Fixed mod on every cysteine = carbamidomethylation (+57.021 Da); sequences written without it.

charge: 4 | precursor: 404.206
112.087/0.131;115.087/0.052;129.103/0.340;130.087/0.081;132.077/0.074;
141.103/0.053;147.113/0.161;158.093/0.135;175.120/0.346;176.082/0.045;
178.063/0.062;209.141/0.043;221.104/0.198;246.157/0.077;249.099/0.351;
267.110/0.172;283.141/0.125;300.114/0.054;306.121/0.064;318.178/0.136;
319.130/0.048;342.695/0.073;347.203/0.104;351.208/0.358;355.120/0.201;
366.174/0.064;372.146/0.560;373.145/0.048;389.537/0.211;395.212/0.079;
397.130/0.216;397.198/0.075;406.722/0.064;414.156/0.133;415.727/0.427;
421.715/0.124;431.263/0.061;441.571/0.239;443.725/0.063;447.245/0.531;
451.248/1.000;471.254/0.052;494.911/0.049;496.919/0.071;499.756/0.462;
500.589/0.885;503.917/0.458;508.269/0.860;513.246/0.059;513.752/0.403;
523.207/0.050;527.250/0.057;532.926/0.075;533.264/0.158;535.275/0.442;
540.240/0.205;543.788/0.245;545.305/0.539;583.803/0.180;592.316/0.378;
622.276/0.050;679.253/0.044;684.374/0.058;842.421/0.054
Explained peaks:
ion	m/z
y1 +R	175.120
y2 +A	246.157
y3 +T	347.203
y5 +PT	545.305
y6^2 +R	351.208
y7^2 +E	415.727
y8^2 +A	451.248
y9^2 +N	508.269
y10^2 +A	543.788
y11^2 +P	592.316
y11^3	395.212
y12^3 +R	447.245
y13^3 +C	500.589
y1-17	158.093
y6-17^2	342.695
y7-18^2	406.722
y9-17^2	499.756
y10-17^2	535.275
y11-17^2	583.803
b3-17	414.156
internal PAN	283.141
imm(R-17)	112.087
What it could be:
#1 NCRPANAERPTTAR, 99%
Modified residues: only the fixed ones
Monoisotopic mass: 1612.7852 Da
Explained intensity: 57%
Bond coverage: 12 of 13
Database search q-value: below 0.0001
Observed mass: 1612.795 Da

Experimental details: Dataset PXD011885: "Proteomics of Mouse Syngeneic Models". This sample is of Mus musculus origin. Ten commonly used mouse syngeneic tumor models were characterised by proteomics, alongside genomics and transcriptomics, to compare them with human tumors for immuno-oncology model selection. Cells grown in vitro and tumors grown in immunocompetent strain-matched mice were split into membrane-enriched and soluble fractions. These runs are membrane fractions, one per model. Lysis in 100 mM sodium carbonate; 20,000 g pellet as membrane fraction solubilised in RIPA; FASP digestion with trypsin/LysC; nano-LC C18 EASY-Spray column on Q Exactive, label-free (LFQ). Proteins were digested with trypsin. Fragmentation was carried out by HCD, with Q Exactive as the instrument.